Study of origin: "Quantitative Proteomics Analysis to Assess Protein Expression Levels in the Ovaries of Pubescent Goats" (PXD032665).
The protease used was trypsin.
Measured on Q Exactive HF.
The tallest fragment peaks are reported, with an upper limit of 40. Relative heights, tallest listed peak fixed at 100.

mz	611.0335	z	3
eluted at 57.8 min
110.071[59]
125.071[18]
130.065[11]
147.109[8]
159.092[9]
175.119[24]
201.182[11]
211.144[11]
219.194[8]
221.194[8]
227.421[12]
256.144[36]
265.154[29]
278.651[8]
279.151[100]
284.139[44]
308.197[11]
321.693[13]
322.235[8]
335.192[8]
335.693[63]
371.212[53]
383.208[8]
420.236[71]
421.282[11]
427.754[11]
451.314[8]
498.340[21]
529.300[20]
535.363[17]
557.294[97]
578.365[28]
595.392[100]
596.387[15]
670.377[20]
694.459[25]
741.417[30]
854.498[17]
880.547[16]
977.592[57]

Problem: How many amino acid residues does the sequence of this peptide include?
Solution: 13 residues in total.

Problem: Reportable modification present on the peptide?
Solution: Yes. Modification list: an iTRAQ 8-plex tag on the N-terminus.

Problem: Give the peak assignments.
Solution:
* 175.12 = y1
* 498.34 = y4
* 595.39 = y5
* 694.46 = y6
* 880.55 = y7
* 977.59 = y8
* 420.24 = b1
* 557.29 = b2
* 279.15 = b2 2+
* 670.38 = b3
* 335.69 = b3 2+
* 741.42 = b4
* 371.21 = b4 2+
* 854.50 = b5
* 427.75 = b5 2+
* 578.37 = y5-NH3
* 529.30 = a2
* 211.14 = internal LP
* 256.14 = internal PW-CO
* 284.14 = internal PW
* 308.20 = internal PPL
* 383.21 = internal PWV
* 421.28 = internal PPLL
* 110.07 = imm. H
* 159.09 = imm. W

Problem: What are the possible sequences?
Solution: [iTRAQ8plex]-DHLALPWVPPLLR
Probability: 99%

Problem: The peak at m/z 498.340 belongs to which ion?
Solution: You are looking at y4 at m/z 498.340, which corresponds to the last 4 residues (PLLR), charge 1+.